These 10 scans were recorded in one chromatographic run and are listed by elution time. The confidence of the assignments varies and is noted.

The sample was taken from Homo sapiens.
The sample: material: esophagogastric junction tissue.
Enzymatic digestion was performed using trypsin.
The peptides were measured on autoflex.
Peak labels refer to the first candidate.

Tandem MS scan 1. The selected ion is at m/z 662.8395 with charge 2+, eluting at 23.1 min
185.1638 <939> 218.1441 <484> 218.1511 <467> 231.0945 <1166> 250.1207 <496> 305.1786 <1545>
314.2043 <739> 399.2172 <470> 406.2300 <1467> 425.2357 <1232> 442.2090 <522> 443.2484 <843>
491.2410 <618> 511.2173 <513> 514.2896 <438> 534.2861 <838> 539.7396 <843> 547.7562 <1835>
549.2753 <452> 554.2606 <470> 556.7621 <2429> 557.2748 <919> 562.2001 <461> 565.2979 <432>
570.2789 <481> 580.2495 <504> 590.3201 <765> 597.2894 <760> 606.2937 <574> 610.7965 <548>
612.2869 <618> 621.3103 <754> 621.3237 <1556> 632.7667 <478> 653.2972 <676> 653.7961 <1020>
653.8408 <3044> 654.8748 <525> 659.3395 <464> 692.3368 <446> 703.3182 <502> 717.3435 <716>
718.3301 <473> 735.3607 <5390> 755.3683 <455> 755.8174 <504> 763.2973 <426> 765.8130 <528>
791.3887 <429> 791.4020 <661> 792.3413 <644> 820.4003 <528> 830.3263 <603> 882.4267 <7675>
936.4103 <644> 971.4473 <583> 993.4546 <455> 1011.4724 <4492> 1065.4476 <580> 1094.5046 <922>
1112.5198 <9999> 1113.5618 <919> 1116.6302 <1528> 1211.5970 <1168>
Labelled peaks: {"1112.52": "y10", "882.43": "y8", "735.36": "y7", "1011.47": "y9", "653.84": "p-18^2+", "556.76": "y10^2+", "547.76": "y10-18^2+", "621.32": "y6", "305.18": "y3", "406.23": "y4", "425.24": "b4-18", "1211.60": "y11", "231.09": "TE internal", "185.16": "a2", "1094.50": "y10-18", "443.25": "b4", "534.29": "y5", "590.32": "b5", "597.29": "y11-18^2+", "314.20": "b3", "717.34": "y7-18", "606.29": "y11^2+", "718.33": "y7-17", "218.15": "y2", "993.45": "y9-18", "791.39": "b7"}
Suggested sequence: LVTEFNSQTSAK [confident, 99%]
Share of listed intensity explained: 70%
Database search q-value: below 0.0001
Protein: Protein disulfide-isomerase A2 (PDIA2, Q13087)
Protein positions: 258-269
Species: Homo sapiens
Residues the ladder does not order: A11-K12

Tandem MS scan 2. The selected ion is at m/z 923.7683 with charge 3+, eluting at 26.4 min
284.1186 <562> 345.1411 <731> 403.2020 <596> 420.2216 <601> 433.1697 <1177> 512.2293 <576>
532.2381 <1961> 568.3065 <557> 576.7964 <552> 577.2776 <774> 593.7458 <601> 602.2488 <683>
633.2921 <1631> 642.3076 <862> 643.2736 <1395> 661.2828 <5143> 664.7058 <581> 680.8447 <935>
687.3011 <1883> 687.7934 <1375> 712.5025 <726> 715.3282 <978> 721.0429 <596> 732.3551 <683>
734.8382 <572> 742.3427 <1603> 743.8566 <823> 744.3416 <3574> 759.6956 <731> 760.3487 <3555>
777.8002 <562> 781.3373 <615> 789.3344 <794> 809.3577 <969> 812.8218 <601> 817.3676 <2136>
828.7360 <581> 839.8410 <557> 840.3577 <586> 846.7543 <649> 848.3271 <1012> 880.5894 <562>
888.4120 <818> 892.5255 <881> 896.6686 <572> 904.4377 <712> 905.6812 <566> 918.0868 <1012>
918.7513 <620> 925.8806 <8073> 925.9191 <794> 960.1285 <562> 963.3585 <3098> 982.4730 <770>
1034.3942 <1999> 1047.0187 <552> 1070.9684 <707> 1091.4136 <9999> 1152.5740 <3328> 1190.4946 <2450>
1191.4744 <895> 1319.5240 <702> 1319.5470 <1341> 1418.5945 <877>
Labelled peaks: {"1152.57": "y11", "687.30": "b13^2+", "643.27": "b12-17^2+", "918.09": "p-17^3+", "809.36": "b15^2+", "642.31": "y12^2+", "743.86": "b14^2+", "602.25": "b11^2+", "420.22": "y4", "593.75": "b11-17^2+", "734.84": "b14-18^2+", "576.80": "y11^2+"}
Suggested sequence: TMHGHDHNVSSVAIMPNGDHIVSASR [tentative, 60%]

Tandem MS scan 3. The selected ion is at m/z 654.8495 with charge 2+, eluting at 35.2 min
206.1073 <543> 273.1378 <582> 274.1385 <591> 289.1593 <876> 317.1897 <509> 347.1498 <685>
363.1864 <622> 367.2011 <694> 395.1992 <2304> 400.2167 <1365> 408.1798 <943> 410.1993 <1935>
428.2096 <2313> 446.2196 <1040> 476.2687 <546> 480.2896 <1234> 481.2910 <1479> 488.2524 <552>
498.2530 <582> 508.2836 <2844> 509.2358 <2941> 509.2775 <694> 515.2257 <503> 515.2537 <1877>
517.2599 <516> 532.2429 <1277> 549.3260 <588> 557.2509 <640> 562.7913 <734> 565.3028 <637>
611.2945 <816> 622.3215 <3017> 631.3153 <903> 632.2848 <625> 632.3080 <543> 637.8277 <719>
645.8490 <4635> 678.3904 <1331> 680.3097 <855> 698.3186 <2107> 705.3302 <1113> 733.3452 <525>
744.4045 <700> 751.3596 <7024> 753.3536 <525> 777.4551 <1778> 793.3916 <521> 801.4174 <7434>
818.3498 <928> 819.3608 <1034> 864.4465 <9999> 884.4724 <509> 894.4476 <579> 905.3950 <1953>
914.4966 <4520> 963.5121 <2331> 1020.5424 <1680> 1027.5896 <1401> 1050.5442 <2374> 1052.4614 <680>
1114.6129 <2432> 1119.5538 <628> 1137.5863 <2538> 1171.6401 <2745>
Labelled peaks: {"801.42": "y7", "645.85": "p-18^2+", "914.50": "y8", "508.28": "b5", "1171.64": "y11", "1114.61": "y10", "395.20": "b4", "777.46": "b8", "1020.54": "b10", "1027.59": "y9", "678.39": "b7", "532.24": "y4", "480.29": "a5", "631.32": "y5", "289.16": "y2", "744.40": "y6", "565.30": "b6", "515.23": "y4-17"}
Suggested sequence: HGSLIGLVQDNR [confident, 99%]
Share of listed intensity explained: 38%
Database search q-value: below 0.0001
Protein: Probable ATP-dependent RNA helicase DDX60 (DDX60, Q8IY21)
Protein positions: 1648-1659
Species: Homo sapiens
Residues the ladder does not order: Q9-D10, N11-R12
Likely interfering peptide: TASSVIELTC[Carbamidomethyl]TK/2 at m/z 655.33, with b5 446.22, y4 509.24, y5 622.32, y6 751.36, y7 864.45, y8 963.51, y9 1050.54

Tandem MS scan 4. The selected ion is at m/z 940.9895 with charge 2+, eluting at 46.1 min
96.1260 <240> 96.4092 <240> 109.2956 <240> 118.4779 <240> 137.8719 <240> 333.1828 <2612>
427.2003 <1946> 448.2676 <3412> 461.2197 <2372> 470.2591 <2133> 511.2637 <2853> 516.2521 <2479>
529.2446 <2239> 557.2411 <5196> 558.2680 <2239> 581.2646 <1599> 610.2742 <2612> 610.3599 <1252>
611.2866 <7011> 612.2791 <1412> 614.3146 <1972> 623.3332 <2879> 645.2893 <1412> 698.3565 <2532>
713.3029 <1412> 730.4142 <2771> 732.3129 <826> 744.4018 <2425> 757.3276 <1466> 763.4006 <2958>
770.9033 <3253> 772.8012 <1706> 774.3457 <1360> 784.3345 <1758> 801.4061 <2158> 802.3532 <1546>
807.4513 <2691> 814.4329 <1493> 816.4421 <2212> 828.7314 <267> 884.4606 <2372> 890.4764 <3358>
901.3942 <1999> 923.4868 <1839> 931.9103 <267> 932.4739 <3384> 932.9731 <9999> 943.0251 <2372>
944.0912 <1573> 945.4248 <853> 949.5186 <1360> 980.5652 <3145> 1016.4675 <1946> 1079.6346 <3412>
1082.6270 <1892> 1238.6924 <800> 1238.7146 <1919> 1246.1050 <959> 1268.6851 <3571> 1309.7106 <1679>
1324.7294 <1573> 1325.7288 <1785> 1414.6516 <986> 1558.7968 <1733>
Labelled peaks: {"557.24": "b6", "1079.63": "y10", "932.47": "p-17^2+", "770.90": "y15-18^2+", "980.57": "y9", "623.33": "y6-17", "333.18": "y3", "744.40": "y14^2+", "1325.73": "y13 isotope", "784.33": "b9-18", "1324.73": "y13", "802.35": "b9", "713.30": "b8-18", "610.36": "y12-18^2+"}
Suggested sequence: GGHAAYSSAVNILLGHGTR [fairly confident, 90%]
Share of listed intensity explained: 26%
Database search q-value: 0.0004
Protein: NPC intracellular cholesterol transporter 1 (NPC1, O15118)
Protein positions: 1014-1032
Species: Homo sapiens
Residues the ladder does not order: G1-A5, S7-A9, N11-H16, G17-R19

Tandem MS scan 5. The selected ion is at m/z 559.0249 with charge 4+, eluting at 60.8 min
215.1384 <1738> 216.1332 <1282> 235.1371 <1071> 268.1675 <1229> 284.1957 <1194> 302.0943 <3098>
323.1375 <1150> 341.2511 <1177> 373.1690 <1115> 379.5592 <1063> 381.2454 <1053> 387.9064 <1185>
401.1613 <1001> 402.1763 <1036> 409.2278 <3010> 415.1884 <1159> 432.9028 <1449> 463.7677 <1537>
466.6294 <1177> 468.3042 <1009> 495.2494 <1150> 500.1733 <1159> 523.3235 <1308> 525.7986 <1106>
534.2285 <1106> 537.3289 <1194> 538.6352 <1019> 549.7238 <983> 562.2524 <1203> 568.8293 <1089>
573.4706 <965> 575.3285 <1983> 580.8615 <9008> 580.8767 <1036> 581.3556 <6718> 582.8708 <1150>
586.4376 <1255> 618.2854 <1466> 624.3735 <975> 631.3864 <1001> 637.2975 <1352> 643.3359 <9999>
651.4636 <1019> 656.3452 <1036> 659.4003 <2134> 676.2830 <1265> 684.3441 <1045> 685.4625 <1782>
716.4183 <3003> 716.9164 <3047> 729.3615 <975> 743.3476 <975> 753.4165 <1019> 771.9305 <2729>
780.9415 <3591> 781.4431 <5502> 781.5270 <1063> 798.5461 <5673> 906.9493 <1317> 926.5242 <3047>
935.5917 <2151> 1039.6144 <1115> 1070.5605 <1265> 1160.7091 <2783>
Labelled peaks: {"643.34": "y5", "926.52": "y8", "409.23": "y3", "463.77": "y8^2+", "618.29": "b6-18", "432.90": "y11^3+", "906.95": "y15^2+", "284.20": "LGL internal", "1039.61": "y9", "568.83": "y10^2+", "379.56": "y10^3+", "381.25": "PLGL internal", "402.18": "SQW internal"}
Suggested sequence: VYSASQWDC[Carbamidomethyl]PLGLIPHPHR [fairly confident, 90%]
Share of listed intensity explained: 23%
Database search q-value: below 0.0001
Protein: DNA damage-binding protein 2 (DDB2, Q92466)
Protein positions: 314-332
Species: Homo sapiens
Residues the ladder does not order: V1-A4, S5-D8, G12-I14, P15-H16, P17-R19

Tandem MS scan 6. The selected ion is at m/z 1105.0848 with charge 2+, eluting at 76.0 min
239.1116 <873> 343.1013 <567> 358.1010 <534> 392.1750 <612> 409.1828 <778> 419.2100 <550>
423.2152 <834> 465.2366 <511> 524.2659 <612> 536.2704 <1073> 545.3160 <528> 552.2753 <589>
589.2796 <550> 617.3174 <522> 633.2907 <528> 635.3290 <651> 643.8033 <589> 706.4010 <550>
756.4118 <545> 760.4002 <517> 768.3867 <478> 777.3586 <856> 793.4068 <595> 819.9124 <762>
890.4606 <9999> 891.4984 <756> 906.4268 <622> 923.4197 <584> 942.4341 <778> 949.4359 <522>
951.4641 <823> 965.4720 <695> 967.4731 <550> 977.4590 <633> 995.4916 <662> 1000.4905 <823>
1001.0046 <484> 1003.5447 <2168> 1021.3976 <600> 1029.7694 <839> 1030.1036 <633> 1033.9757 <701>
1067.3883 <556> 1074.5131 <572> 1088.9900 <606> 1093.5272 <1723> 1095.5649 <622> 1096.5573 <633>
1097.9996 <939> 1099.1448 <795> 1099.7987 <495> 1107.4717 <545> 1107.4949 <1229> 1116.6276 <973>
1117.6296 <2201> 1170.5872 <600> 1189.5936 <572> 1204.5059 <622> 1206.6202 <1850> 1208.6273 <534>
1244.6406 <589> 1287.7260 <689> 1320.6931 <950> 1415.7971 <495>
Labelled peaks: {"890.46": "y8", "1003.54": "y9", "1206.62": "b11", "1093.53": "b10", "536.27": "b5", "1116.63": "y10", "777.36": "b7-18", "1096.56": "p-17^2+", "793.41": "y7", "923.42": "b8", "1189.59": "b11-17"}
Suggested sequence: SITAYVC[Carbamidomethyl]QAVIIPPEVTGYK [fairly confident, 90%]
Share of listed intensity explained: 37%
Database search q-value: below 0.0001
Protein: Endosome/lysosome-associated apoptosis and autophagy regulator 1 (ELAPOR1, Q6UXG2)
Protein positions: 733-752
Species: Homo sapiens
Residues the ladder does not order: S1-Y5, V6-Q8, A9-V10, P14-K20

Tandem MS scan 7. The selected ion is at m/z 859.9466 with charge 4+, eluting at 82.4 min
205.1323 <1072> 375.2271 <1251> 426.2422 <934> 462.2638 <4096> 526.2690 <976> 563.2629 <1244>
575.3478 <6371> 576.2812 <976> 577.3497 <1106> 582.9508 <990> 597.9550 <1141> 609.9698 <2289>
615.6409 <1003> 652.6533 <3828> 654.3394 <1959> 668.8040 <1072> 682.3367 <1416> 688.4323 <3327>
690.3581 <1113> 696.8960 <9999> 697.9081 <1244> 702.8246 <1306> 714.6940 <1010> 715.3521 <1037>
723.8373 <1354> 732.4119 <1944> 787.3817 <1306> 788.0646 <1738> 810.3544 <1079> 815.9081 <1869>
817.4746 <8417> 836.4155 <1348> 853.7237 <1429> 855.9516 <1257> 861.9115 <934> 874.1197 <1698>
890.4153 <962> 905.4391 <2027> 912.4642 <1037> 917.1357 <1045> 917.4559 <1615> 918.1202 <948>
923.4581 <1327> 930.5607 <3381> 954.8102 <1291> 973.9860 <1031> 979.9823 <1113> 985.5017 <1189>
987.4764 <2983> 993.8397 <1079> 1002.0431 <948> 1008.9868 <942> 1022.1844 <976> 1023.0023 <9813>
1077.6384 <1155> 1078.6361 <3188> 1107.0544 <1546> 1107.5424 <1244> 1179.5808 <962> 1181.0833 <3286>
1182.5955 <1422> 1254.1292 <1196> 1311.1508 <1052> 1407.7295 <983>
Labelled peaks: {"696.90": "y12^2+", "1023.00": "b20^2+", "817.47": "y7", "575.35": "y5", "462.26": "y4", "930.56": "y8", "688.43": "y6", "987.48": "b19^2+", "654.34": "b13^2+", "732.41": "y13^2+", "815.91": "b16^2+", "874.12": "b25^3+", "1107.05": "b22^2+", "682.34": "b20^3+", "836.42": "b24^3+", "923.46": "b18^2+", "787.38": "b23^3+", "954.81": "b27^3+", "1254.13": "b24^2+", "1077.64": "y9", "917.14": "b26^3+", "714.69": "b21^3+", "1407.73": "y26-18^2+", "576.28": "b12^2+"}
Suggested sequence: VHPTLGSGTAETRPPENTQAPAFFLELLSLSR [fairly confident, 90%]
Share of listed intensity explained: 56%
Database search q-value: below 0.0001
Protein: Serine/threonine-protein kinase/endoribonuclease IRE2 (ERN2, Q76MJ5)
Protein positions: 376-407
Species: Homo sapiens
Residues the ladder does not order: V1-T12, P14-E16, N17-T18, S29-R32

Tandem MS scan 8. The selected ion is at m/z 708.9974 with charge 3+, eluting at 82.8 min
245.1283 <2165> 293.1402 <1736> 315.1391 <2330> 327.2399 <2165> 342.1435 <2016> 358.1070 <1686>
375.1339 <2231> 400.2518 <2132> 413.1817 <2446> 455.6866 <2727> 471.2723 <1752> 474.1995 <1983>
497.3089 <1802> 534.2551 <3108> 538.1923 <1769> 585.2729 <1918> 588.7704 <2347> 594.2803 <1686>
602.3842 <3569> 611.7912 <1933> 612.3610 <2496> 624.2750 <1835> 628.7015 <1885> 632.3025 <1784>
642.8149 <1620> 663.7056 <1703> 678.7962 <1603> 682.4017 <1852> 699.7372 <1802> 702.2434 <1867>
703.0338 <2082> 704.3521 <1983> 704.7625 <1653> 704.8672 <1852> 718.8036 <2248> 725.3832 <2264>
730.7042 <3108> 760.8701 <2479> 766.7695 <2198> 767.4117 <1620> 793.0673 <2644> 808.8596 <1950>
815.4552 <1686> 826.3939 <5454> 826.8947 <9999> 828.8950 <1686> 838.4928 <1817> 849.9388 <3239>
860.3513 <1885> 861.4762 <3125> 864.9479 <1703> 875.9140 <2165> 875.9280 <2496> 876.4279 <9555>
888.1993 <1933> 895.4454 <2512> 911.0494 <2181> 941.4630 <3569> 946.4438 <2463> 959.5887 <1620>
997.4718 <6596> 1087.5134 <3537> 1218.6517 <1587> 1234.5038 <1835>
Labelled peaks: {"826.89": "y13^2+ isotope", "997.47": "y16^2+", "826.39": "y13^2+", "534.26": "y8-18^2+", "875.93": "y14^2+", "760.87": "y12^2+", "375.13": "b3", "474.20": "b4", "611.79": "y9^2+", "358.11": "b3-17"}
Suggested sequence: MNEVMNLAHTFLQNFC[Carbamidomethyl]R [fairly confident, 90%]
Share of listed intensity explained: 24%
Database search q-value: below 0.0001
Protein: Inositol 1,4,5-trisphosphate-gated calcium channel ITPR2 (ITPR2, Q14571)
Protein positions: 1231-1247
Species: Homo sapiens
Residues the ladder does not order: N2-E3, N6-A8, H9-R17

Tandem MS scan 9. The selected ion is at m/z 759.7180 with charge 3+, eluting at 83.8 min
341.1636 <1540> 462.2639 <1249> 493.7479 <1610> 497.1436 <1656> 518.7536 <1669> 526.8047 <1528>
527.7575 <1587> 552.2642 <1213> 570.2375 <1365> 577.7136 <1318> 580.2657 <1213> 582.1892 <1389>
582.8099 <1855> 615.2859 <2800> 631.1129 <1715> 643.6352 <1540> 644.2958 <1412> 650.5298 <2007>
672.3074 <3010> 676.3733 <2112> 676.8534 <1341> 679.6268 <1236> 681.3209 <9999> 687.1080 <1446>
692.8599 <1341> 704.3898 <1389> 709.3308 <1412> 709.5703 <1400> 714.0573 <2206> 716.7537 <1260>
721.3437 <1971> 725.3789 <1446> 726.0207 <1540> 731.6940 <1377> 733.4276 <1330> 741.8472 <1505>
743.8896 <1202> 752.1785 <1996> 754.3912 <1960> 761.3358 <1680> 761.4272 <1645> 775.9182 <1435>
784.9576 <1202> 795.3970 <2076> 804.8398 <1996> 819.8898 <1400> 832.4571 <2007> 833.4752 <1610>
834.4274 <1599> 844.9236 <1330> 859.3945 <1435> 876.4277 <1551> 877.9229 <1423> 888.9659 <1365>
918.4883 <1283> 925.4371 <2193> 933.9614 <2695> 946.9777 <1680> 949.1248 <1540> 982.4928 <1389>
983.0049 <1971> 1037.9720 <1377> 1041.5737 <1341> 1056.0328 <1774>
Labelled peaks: {"681.32": "y5", "925.44": "y7", "876.43": "y14^2+", "341.16": "y5^2+", "819.89": "y13^2+", "982.49": "y16^2+", "676.85": "b12^2+", "580.27": "y4"}
Suggested sequence: AEIVLLDHGLYQMLTEEFR [fairly confident, 90%]
Share of listed intensity explained: 18%
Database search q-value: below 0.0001
Protein: AarF domain-containing protein kinase 1 (ADCK1, Q86TW2)
Protein positions: 332-350
Species: Homo sapiens
Residues the ladder does not order: A1-I3, V4-L5, D7-Q12, M13-L14, E16-R19

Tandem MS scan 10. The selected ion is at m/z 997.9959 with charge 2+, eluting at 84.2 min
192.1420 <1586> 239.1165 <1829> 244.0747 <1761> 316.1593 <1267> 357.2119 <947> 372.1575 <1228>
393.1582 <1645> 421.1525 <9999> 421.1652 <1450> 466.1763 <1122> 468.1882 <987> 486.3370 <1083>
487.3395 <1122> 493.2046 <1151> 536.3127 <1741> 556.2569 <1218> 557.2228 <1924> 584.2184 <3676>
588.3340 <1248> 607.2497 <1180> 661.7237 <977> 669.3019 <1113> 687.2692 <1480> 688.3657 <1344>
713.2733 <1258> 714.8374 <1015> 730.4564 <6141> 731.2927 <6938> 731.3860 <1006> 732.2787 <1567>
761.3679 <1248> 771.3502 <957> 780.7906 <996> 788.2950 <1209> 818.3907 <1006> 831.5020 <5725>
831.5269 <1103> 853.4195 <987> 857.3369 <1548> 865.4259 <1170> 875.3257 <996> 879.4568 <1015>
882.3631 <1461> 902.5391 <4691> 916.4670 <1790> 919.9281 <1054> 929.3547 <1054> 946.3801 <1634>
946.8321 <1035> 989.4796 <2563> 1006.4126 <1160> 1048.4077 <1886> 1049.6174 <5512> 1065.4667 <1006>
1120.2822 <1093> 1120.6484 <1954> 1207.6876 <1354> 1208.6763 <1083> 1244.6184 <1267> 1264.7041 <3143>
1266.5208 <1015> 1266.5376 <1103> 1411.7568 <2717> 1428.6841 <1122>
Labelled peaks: {"421.15": "b3", "731.29": "b5", "730.46": "y6", "831.50": "y7", "1049.62": "y9", "902.54": "y8", "584.22": "b4", "1264.70": "y12", "1411.76": "y13", "989.48": "p-17^2+", "1120.65": "y10", "244.07": "b2-64", "393.16": "a3", "946.38": "b8", "857.34": "b7-18", "1207.69": "y11", "713.27": "b5-18", "788.30": "b6", "486.34": "y4", "875.33": "b7"}
Suggested sequence: M[Oxidation]C[Carbamidomethyl]LYFGSAFATPFLVVR [confident, 99%]
Share of listed intensity explained: 55%
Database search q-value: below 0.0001
Protein: Cytochrome c oxidase subunit 7C, mitochondrial (COX7C, P15954)
Protein positions: 41-57
Species: Homo sapiens
Residues the ladder does not order: M1-L3, P12-F13, L14-R17